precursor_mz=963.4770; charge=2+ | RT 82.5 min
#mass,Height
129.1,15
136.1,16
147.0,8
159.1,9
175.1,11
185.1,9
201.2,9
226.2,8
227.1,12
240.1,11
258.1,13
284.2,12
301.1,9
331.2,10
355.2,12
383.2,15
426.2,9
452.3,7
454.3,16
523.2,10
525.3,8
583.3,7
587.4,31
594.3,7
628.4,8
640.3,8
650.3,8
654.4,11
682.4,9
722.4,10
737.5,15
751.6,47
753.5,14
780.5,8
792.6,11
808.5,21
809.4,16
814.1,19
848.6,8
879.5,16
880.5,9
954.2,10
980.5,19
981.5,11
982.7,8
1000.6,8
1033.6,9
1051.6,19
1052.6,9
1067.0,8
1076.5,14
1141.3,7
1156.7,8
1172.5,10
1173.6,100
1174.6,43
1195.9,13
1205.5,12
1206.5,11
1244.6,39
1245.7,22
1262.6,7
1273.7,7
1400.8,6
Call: ADLPEGVAPPGLSPAEFCR (prob. 0.99)
Modifications: none
Formula: C85H132N22O27S
Theoretical neutral mass: 1924.9353 Da
Bond coverage: 9 of 18
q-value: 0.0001
Order taken from the database: A1-L3, P4-E5, P10-L12, P14-C18
Annotation: [(159.1, "a2"), (175.1, "y1"), (583.3, "b6"), (587.4, "y11^2"), (654.4, "a7"), (682.4, "b7"), (722.4, "y6"), (753.5, "b8"), (809.4, "y7"), (814.1, "y16^2"), (1076.5, "y10"), (1156.7, "y11-NH3"), (1173.6, "y11"), (1174.6, "y11+i"), (1244.6, "y12"), (1245.7, "y12+i"), (1273.7, "a14"), (1400.8, "y14")]

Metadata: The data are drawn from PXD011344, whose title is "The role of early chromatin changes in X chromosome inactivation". The sample was taken from Mus musculus. Sample conditions: strain: TX1072 female embryonic stem cell line or derived clone; material: embryonic stem cell nuclear extract; extract: anti-FLAG immunoprecipitation, on-bead digest. Protease used: trypsin. These are HCD spectra acquired on Orbitrap Fusion. Fragment masses are of low resolution, good to about 0.5 m/z.